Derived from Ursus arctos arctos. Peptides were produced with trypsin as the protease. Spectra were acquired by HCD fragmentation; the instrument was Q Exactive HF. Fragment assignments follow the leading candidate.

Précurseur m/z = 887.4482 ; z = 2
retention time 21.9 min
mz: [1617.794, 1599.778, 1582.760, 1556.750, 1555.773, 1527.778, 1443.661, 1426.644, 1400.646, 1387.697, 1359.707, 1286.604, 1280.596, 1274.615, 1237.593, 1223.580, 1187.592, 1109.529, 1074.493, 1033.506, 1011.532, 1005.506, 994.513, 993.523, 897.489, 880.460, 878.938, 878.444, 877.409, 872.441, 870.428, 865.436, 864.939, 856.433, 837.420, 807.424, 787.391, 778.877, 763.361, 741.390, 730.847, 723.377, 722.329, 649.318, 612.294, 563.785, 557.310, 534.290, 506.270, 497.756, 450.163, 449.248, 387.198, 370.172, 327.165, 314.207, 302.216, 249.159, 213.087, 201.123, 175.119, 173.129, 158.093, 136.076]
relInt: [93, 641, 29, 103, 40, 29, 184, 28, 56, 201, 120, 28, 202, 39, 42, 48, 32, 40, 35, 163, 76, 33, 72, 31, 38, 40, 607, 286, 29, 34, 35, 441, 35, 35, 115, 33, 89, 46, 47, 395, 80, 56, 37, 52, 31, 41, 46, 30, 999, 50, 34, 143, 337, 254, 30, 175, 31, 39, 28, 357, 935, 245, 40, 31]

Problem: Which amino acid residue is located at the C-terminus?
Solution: Residue: arginine (R).

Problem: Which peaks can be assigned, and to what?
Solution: 175.119 -> y1 +R | 387.198 -> y3 +PD | 557.310 -> y5 +GI | 741.390 -> y7 +PS | 897.489 -> y8 +R | 449.248 -> y8++ | 1011.532 -> y9 +N | 506.270 -> y9++ | 563.785 -> y10++ +S[Formyl] | 649.318 -> y12++ +GN | 730.847 -> y13++ +Y | 787.391 -> y14++ +I | 201.123 -> b2 +TV | 314.207 -> b3 +I | 534.290 -> b5 +YG | 763.361 -> b7 +NS[Formyl] | 877.409 -> b8 +N | 1033.506 -> b9 +R | 1274.615 -> b12 +PSG | 1387.697 -> b13 +I | 1599.778 -> b15 +PD | 158.093 -> y1-NH3 | 370.172 -> y3-NH3 | 723.377 -> y7-H2O | 880.460 -> y8-NH3 | 993.523 -> y9-H2O | 994.513 -> y9-NH3 | 497.756 -> y9-NH3++ | 1109.529 -> y10-NH3 | 1223.580 -> y11-NH3 | 612.294 -> y11-NH3++ | 1280.596 -> y12-NH3 | 1443.661 -> y13-NH3 | 722.329 -> y13-NH3++ | 1555.773 -> y14-H2O | 1556.750 -> y14-NH3 | 778.877 -> y14-NH3++ | 1582.760 -> b15-NH3 | 173.129 -> a2 | 1005.506 -> a9 | 1359.707 -> a13 | 878.444 -> p-H2O++ | 878.938 -> p-NH3++ | 213.087 -> int(PD) | 450.163 -> int(YGNS[Formyl]) | 136.076 -> Y immonium

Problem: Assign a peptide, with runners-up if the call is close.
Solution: {"TVIYGNS[Formyl]NRPSGIPDR": "90%"}

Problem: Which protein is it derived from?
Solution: Ig-like domain-containing protein (A0A452QF72, Ursus americanus), residues 48 to 63.

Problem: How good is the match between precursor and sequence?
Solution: Taking 887.4476 as the calculated m/z, the error equals +0.7 ppm.

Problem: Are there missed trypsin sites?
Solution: No, none.

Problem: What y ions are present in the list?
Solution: y1, y3, y5, y7, y8, y9, y10, y12, y13 and y14.